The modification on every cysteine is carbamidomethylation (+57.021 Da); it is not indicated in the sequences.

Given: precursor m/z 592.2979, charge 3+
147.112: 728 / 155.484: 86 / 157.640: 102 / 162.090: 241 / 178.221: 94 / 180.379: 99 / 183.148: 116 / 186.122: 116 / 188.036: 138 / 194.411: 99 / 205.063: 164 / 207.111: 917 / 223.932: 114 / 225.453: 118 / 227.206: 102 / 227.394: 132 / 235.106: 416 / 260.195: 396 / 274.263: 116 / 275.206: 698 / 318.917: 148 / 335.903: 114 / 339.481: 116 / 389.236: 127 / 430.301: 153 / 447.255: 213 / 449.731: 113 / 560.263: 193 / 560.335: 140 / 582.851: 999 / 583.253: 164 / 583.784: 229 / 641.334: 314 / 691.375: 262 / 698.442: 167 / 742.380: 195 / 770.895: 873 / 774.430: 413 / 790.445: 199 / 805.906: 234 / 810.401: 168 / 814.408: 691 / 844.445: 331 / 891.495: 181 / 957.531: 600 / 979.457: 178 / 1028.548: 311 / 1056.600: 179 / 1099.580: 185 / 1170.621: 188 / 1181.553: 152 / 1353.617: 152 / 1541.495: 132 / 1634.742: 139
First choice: FSGGQQAAHTVMIGDKK
Confidence: very high
Other candidates: none
Mods: none; Formula: C76H123N23O24S; Calculated mass: 1773.8832 Da; Error: -6.4 ppm; Matched intensity: 47%; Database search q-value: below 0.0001; Species: Flavobacterium johnsoniae; Measured neutral mass: 1773.872 Da; Stretches of unproven order: G4-Q6, G14-D15
Identified fragments: 147.112 y1; 275.206 y2; 447.255 y4; 560.335 y5; 691.375 y6; 790.445 y7; 891.495 y8; 1028.548 y9; 1099.580 y10; 1170.621 y11; 742.380 y14++; 770.895 y15++; 814.408 y16++; 235.106 b2; 641.334 y12-NH3++; 207.111 a2

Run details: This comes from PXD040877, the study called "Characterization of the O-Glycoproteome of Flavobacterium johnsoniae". Origin (species): Flavobacterium johnsoniae UW101. Recorded for this sample: strain: UW101; material: soluble fraction; extract: SDS-PAGE gel bands, trypsin digest. For digestion, trypsin was used. Mass spectrometer: Orbitrap Fusion Lumos.